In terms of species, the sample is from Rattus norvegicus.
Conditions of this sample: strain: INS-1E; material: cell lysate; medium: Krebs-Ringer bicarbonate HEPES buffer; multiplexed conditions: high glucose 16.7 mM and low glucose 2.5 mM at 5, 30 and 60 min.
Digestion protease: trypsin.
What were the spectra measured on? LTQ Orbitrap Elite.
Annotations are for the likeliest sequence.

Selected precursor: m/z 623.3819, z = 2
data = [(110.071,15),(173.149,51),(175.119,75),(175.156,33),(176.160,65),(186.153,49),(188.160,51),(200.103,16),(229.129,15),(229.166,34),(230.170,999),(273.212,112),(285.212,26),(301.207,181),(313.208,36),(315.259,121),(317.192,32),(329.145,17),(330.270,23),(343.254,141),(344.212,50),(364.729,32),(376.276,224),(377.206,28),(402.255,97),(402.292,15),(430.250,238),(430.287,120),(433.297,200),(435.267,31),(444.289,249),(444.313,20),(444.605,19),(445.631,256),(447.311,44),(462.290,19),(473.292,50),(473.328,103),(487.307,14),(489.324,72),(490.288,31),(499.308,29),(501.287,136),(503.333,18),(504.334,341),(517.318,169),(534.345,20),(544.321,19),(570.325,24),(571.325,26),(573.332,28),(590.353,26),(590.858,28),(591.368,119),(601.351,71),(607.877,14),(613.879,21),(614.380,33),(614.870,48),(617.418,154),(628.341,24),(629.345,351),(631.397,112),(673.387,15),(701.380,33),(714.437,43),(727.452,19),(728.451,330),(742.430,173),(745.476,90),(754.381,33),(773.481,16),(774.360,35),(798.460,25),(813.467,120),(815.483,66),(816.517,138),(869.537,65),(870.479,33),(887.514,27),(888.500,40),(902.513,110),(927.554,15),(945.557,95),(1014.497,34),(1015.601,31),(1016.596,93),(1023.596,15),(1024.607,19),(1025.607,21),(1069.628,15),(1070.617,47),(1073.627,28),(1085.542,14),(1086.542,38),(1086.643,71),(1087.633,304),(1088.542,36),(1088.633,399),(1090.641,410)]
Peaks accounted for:
y1: 376.276
y2: 433.297
y3: 504.334
y4: 617.418
y5: 745.476
y6: 816.517
y7: 945.557
b1: 301.207
b2: 430.250
b3: 501.287
b4: 629.345
b5: 742.430
b6: 813.467
y3-17: 487.307
y5-17: 728.451
y5-17^2+: 364.729
y7-18: 927.554
a1: 273.212
a2: 402.255
a3: 473.292
a4: 601.351
a5: 714.437
precursor-18^2+: 614.380
precursor-17^2+: 614.870
internal EAQ: 329.145
cleaved tag: 230.170
Interpretation: [TMT6plex]-AEAQIAGK[TMT6plex]
Confidence in the match: confident
Modified residues: a TMT 6/10/11-plex tag on the N-terminus and a TMT 6/10/11-plex tag on K8
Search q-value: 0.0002
Observed mass: 1244.749 Da
Order not shown by the fragments: none